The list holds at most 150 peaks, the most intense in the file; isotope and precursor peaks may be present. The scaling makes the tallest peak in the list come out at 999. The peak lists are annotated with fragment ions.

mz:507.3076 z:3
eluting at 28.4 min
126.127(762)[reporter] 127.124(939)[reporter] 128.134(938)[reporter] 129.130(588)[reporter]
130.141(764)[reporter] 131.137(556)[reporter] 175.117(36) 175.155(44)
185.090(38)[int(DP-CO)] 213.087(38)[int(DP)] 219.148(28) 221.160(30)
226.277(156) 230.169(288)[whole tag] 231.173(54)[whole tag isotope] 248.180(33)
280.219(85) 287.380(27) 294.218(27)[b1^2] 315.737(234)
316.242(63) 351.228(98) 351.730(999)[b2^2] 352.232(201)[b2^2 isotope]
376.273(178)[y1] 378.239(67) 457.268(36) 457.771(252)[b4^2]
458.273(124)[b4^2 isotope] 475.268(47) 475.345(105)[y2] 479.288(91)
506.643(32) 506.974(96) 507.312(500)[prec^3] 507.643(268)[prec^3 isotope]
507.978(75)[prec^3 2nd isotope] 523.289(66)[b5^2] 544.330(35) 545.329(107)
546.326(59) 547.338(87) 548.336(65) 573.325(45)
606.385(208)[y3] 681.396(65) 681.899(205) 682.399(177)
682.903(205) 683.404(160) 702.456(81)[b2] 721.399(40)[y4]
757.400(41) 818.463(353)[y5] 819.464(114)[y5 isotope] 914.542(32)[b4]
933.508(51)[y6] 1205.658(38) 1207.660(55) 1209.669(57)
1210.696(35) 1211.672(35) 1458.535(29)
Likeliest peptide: [TMT6plex]-K[TMT6plex]DPDMVK[TMT6plex] [confident]
Precursor mass error: -2.5 ppm
Explained intensity: 76%
Backbone bonds with an ion: 6 of 6
Protein match: Alanine--tRNA ligase, cytoplasmic (AARS1, P49588)
Location: 366-372
Organism: Homo sapiens

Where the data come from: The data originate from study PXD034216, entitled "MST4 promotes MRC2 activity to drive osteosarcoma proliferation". Origin (species): Homo sapiens. Sample conditions: strain: SaOS-2; material: osteosarcoma cells; tmt mix: MST4 overexpression and empty vector control, three replicates each. The protein sample was treated with trypsin for digestion. Recorded with HCD fragmentation (instrument: Orbitrap Fusion).